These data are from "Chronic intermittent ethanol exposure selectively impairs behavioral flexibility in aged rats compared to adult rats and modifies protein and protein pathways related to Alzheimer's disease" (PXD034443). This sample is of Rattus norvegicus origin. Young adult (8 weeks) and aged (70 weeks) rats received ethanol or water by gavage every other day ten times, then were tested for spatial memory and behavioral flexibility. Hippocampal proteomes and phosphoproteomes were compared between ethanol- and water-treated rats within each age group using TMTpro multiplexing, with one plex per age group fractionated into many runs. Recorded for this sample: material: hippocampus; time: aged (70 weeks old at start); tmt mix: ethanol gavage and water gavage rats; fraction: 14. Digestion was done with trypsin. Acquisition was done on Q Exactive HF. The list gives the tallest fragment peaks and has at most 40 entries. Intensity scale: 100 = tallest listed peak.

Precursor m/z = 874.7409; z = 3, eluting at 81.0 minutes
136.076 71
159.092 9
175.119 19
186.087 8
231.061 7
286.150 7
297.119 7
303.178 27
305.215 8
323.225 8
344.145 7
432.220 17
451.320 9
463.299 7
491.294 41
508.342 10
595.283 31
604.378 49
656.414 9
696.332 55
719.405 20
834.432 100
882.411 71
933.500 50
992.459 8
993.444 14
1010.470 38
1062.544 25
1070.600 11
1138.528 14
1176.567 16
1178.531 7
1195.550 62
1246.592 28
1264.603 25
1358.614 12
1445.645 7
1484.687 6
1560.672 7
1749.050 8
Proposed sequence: [TMTpro]-WIN[Deamidated]DVEDSYGQQWTYEQR, probability 99%
Explained intensity: 92%
Cleavages seen: 17 of 17
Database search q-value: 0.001
Neutral mass: 2621.201 Da
Residues whose order the peaks leave open: none
Peak assignments: imm. Y = 136.076, imm. W = 159.092, y1 = 175.119, int(GQ) = 186.087, int(N[Deamidated]D) = 231.061, y2-NH3 = 286.150, y2 = 303.178, tag ion = 305.215, int(IN[Deamidated]D) = 344.145, y3 = 432.220, a1 = 463.299, b1 = 491.294, y4 = 595.283, b2 = 604.378, y5 = 696.332, b3 = 719.405, b4 = 834.432, y6 = 882.411, b5 = 933.500, y7-H2O = 992.459, y7-NH3 = 993.444, y7 = 1010.470, b6 = 1062.544, y8 = 1138.528, y9-NH3 = 1178.531, y9 = 1195.550, b8-H2O = 1246.592, b8 = 1264.603, y10 = 1358.614, y11 = 1445.645, b10 = 1484.687, y12 = 1560.672